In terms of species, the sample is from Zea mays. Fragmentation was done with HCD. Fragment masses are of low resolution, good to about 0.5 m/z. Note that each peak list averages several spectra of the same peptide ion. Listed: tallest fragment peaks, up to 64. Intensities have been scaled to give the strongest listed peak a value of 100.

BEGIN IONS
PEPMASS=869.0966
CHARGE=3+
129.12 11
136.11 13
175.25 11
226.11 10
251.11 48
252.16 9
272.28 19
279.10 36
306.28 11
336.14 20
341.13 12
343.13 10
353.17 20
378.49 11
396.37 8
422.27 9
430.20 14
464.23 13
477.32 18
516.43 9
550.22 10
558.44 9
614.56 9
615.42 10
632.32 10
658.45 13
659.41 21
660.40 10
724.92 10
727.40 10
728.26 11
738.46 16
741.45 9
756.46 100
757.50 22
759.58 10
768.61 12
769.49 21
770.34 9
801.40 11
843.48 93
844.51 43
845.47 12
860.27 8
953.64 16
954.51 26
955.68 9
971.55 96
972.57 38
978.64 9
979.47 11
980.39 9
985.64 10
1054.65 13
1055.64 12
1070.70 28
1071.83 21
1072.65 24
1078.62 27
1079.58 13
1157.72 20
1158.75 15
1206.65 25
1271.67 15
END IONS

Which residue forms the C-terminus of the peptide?
Arginine (R)

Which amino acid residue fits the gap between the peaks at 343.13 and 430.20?
The interval measures 87.07 and matches serine (S), residue mass 87.03.

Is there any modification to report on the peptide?
Negative.

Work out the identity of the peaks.
175.25 (y1 +R); 272.28 (y2 +P); 343.13 (y3 +A); 430.20 (y4 +S); 558.44 (y5 +Q); 659.41 (y6 +T); 756.46 (y7 +P); 843.48 (y8 +S); 422.27 (y8++); 971.55 (y9 +Q); 1070.70 (y10 +V); 1157.72 (y11 +S); 1271.67 (y12 +N); 279.10 (b2 +DY); 336.14 (b3 +G); 464.23 (b4 +Q); 632.32 (b6 +PA); 769.49 (b7 +H); 979.47 (b9 +PI); 1078.62 (b10 +V); 1206.65 (b11 +Q); 724.92 (b13++ +QN); 768.61 (b14++ +S); 738.46 (y7-H2O); 954.51 (y9-NH3); 759.58 (b14-H2O++); 251.11 (a2); 136.11 (imm Y); 660.40 (y6 M+1); 757.50 (y7 M+1); 770.34 (b7 M+1); 844.51 (y8 M+1); 955.68 (y9-NH3 M+1); 972.57 (y9 M+1); 980.39 (b9 M+1); 1079.58 (b10 M+1); 1158.75 (y11 M+1)

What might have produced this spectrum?
DYGQPAHPIVQQNSVQSPTQSAPR
Posterior probability: 0.99

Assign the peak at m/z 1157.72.
The peak at m/z 1157.72 is assigned to y11, which represents the last 11 residues (SVQSPTQSAPR), charge 1+.

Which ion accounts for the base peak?
It is y7 at m/z 756.46: the last 7 residues (PTQSAPR), charge 1+.